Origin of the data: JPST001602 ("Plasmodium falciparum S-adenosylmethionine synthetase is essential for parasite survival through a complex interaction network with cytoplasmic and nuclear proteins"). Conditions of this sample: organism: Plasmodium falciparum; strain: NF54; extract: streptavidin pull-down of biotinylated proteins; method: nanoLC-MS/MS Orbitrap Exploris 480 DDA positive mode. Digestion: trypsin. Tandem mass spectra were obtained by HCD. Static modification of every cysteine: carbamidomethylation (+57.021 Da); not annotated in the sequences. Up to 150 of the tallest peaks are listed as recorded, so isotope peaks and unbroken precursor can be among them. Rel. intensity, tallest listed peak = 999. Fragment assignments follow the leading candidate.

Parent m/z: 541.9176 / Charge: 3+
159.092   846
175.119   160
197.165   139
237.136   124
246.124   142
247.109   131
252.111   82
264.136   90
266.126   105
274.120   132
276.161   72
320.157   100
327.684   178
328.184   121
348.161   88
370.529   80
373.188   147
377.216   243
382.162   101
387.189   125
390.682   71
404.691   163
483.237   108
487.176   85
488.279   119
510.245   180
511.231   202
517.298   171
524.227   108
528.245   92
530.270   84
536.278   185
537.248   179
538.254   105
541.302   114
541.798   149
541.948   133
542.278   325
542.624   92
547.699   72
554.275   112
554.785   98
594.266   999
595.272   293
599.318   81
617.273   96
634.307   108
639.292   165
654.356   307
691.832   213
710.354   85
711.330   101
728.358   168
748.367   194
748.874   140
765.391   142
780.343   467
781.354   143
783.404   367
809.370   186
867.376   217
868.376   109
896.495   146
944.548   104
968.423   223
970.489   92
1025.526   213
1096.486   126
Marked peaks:
  175.119 y1
  377.216 y3
  537.248 y4
  594.266 y5
  780.343 y6
  390.682 y6++
  867.376 y7
  968.423 y8
  1096.486 y9
  617.273 y10++
  382.162 y6-NH3++
  274.120 b2-H2O
  373.188 b3-H2O
  510.245 b4-H2O
  511.231 b4-NH3
  639.292 b5-NH3
  264.136 a2
  237.136 internal VH
  266.126 internal HQ
  159.092 immonium W
  538.254 y4 isotope
  595.272 y5 isotope
  868.376 y7 isotope
Potential peptides:
* QYVHQTSWGCTTR	0.99
Modified residues: only the fixed ones
Formula: C69H102N22O22S
Matched intensity: 46%
Backbone bonds with an ion: 9 of 12
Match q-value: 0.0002
Residues whose order the peaks leave open: Q1-V3
Another precursor seems to contribute: KLDNQEIEHIQEK/3 at m/z 541.95, with y4 517.298, b5 599.318, y5 654.356, b6 728.358, y6 783.404, b8 970.489, y8 1025.526